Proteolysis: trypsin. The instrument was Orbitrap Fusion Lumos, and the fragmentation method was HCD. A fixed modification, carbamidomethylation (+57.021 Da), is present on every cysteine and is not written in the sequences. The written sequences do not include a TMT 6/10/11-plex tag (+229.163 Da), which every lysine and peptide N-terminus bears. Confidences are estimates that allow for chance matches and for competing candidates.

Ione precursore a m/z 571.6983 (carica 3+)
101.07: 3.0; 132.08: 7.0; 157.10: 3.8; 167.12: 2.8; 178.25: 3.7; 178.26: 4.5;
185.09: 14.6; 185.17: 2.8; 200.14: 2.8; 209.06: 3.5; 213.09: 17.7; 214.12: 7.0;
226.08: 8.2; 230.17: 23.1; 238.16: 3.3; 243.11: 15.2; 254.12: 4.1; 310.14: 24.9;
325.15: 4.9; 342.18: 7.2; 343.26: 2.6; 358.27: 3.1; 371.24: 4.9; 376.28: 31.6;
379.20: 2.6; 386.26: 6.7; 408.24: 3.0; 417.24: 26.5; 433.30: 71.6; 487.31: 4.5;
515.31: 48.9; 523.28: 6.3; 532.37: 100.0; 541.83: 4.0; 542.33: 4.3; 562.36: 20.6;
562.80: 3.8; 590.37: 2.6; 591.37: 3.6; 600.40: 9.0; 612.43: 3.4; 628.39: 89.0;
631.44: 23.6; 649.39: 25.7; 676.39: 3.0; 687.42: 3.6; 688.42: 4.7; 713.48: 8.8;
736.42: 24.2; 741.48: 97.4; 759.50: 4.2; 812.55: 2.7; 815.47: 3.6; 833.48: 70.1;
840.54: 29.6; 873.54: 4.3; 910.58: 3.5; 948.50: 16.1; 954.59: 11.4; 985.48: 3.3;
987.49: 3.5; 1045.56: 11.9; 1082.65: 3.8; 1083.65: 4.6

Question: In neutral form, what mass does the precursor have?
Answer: Neutral mass: 1712.073 Da; formula: (m/z − 1.00728) × 3.

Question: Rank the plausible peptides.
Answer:
* GVEILVNQVVGK 0.99

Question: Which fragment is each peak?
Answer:
101.07  immonium Q
157.10  internal VG
214.12  internal VN
230.17  whole tag
243.11  internal NQ
342.18  internal VNQ
358.27  a2
376.28  y1
386.26  b2
433.30  y2
487.31  a3
515.31  b3
532.37  y3
600.40  a4
628.39  b4
631.44  y4
713.48  a5
741.48  b5
759.50  y5
812.55  a6
840.54  b6
873.54  y6
954.59  b7
1082.65  b8
1083.65  b8 M+1

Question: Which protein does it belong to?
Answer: Glutamate synthase (NADPH), homotetrameric (Dhaf_3501, B8FQ58), residues 203 to 214.